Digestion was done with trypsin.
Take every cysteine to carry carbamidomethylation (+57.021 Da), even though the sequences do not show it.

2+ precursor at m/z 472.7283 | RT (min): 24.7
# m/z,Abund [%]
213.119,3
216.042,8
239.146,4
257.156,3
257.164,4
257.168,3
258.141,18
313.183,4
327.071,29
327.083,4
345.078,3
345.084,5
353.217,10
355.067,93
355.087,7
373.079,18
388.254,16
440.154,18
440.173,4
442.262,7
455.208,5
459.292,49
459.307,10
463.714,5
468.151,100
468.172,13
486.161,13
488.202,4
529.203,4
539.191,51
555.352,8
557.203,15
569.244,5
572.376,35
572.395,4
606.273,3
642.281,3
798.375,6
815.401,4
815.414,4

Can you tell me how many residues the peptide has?
7 residues in total.

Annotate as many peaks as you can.
216.04 (Y(ph) immonium); 258.14 (y2-NH3); 345.08 (a2); 355.07 (b2-H2O); 373.08 (b2); 388.25 (y3); 442.26 (y4-NH3); 459.29 (y4); 468.15 (b3-H2O); 486.16 (b3); 529.20 (a4); 539.19 (b4-H2O); 555.35 (y5-NH3); 557.20 (b4); 572.38 (y5); 798.38 (y6-NH3); 815.40 (y6)

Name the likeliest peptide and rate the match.
EY[+79.9663]LALQK
Match confidence: almost certain

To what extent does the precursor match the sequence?
Error in ppm: +0.5 (calculated m/z 472.7281).

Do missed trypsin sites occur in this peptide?
No, none.